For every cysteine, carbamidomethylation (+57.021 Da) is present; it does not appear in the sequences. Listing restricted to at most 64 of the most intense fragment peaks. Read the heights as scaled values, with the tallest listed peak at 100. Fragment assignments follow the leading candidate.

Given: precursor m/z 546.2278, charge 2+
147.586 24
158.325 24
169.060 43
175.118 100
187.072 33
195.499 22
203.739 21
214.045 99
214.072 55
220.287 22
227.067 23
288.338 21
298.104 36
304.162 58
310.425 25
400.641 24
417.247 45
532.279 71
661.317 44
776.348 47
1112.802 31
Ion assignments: 175.118 y1, 304.162 y2, 417.247 y3, 532.279 y4, 661.317 y5, 776.348 y6, 187.072 b2, 169.060 b2-18, 298.104 b3-18
Candidate: EGEDEDLER, 0.99
Molecular formula: C42H66N12O22
Intensity explained: 55%
Cleavages seen: 7 of 8
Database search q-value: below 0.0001
Protein: DNA-directed RNA polymerase subunit beta (rpoB, P9WGY9)
Protein positions: 1149-1157
Residues the ladder does not order: E1-G2

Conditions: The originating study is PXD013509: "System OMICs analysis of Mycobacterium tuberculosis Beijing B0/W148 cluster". Sample species: Mycobacterium tuberculosis. Proteogenomic and multi-omics characterisation of Mycobacterium tuberculosis strain RUS_B0, a representative of the Beijing B0/W148 cluster, compared with reference strain H37Rv. Label-free proteomics of cultured cells was combined with genome and RNA-seq data to find expression differences, correct gene start sites and identify new genes; the H37Rv proteome came from a separate dataset. Proteins were digested with trypsin. Acquisition was done on Q Exactive.